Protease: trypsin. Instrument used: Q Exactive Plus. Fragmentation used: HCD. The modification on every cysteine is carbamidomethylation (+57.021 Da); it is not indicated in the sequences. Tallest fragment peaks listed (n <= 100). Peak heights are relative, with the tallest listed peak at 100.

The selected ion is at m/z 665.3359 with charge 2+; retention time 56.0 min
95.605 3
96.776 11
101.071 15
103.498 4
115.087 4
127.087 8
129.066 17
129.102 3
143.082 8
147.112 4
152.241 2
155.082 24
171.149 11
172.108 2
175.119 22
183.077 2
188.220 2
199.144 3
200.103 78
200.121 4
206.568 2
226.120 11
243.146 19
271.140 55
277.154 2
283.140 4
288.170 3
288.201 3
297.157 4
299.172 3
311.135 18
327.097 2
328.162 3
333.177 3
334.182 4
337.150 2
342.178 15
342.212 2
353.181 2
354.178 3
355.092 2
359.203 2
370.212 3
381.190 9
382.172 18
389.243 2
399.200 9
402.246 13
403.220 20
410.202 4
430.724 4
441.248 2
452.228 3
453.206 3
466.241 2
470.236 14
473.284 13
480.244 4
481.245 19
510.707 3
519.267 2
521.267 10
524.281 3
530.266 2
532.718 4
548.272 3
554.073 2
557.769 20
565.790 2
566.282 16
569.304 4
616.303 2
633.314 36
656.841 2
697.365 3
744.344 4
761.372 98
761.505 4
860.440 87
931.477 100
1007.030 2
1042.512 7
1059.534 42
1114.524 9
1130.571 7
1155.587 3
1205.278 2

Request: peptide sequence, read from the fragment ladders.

Precursor at m/z 665.3359 and 2+, hence neutral mass 1328.657 Da.

y ions read from the C-terminal end; the starting point is water plus a proton (19.018):
y1 175.119: +156.101 = R
y2 288.201: +113.082 = L/I
y3 402.246: +114.045 = N
y4 473.284: +71.038 = A
y5 633.314: +160.030 = C(+57.02)
y6 761.372: +128.058 = Q
y7 860.440: +99.068 = V
y8 931.477: +71.037 = A
y9 1059.534: +128.057 = Q
y10 1130.571: +71.037 = A
Last y -> MH+ (whole peptide): 199.09 = a gap (could be A + Q, in either order)

b ions in order from the N-terminus, measured from a proton (1.007):
b? 129.066: +128.059 = a gap (could be Q, or A + G, in either order)
b? 200.103: +71.037 = A
b? 271.140: +71.037 = A
b? 399.200: +128.060 = Q
b? 470.236: +71.036 = A
b? 569.304: +99.068 = V
b? 697.365: +128.061 = Q

Combined: <gap 128.059>AAQAVQCANLR. These steps give only the mass of each gap. I and L are not distinguished.

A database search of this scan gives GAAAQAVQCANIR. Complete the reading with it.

- GA: calculated 128.059, observed 128.059
Calculated mass 1328.662 Da; observed 1328.657 Da.

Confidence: 0.99
Marked peaks: 931.477 = y8; 761.372 = y6; 860.440 = y7; 200.103 = b3; 271.140 = b4; 1059.534 = y9; 633.314 = y5; 175.119 = y1; 243.146 = a4; 382.172 = b5-NH3; 129.066 = b2; 101.071 = a2; 342.178 = internal AAAQ; 470.236 = b6; 402.246 = y3; 473.284 = y4; 381.190 = y6^2+; 399.200 = b5; 143.082 = internal AA; 1130.571 = y10; 1042.512 = y9-NH3; 569.304 = b7; 115.087 = internal AA-CO; 430.724 = y7^2+; 744.344 = y6-NH3; 299.172 = internal QAV; 453.206 = b6-NH3; 452.228 = b6-H2O; 288.201 = y2; 697.365 = b8; 530.266 = y9^2+; 466.241 = y8^2+; 565.790 = y10^2+; 172.108 = a3